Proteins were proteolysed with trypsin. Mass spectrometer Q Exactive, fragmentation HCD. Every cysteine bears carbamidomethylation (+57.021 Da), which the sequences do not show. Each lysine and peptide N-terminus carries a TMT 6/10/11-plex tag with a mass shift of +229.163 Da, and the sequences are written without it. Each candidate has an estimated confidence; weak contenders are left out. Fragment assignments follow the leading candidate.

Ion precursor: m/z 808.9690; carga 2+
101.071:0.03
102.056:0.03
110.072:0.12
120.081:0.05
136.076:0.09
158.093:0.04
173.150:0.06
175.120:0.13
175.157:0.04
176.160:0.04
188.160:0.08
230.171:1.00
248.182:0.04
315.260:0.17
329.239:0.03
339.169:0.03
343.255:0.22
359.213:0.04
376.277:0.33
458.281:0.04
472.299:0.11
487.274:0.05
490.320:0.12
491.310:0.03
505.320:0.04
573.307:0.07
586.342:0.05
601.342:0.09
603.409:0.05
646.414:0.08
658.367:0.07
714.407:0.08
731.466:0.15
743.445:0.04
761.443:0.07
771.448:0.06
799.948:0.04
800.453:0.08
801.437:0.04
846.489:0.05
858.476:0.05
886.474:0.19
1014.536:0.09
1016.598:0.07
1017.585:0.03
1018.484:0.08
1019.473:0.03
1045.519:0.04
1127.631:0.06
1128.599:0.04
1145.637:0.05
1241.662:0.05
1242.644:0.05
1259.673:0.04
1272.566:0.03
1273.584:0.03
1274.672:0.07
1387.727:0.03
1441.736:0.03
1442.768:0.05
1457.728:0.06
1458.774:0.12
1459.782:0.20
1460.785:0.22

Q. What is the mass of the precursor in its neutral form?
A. 1615.923 Da, obtained as 2 × (m/z − 1.00728).

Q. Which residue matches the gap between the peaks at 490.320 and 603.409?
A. The match is leucine or isoleucine (L/I): gap 113.089, residue mass 113.084.

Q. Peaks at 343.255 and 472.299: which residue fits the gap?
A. The gap is 129.044, which matches glutamate (E), residue mass 129.043.

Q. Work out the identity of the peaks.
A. y1 at 376.277 | y2 at 490.320 | y3 at 603.409 | y4 at 731.466 | y5 at 846.489 | y7 at 1016.598 | y8 at 1145.637 | y9 at 1274.672 | b1 at 343.255 | b2 at 472.299 | b3 at 601.342 | b4 at 658.367 | b5 at 771.448 | b6 at 886.474 | b7 at 1014.536 | b8 at 1127.631 | b9 at 1241.662 | a1 at 315.260 | a6 at 858.476 | parent-NH3++ at 800.453 | Q immonium at 101.071 | E immonium at 102.056 | whole tag at 230.171

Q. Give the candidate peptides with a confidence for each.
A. IEEGLDQINK, very strong

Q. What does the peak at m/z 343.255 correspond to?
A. Ion: b1. m/z: 343.255. Corresponds to the first residue (I), charge 1+.

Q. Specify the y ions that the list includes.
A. y1, y2, y3, y4, y5, y7, y8 and y9.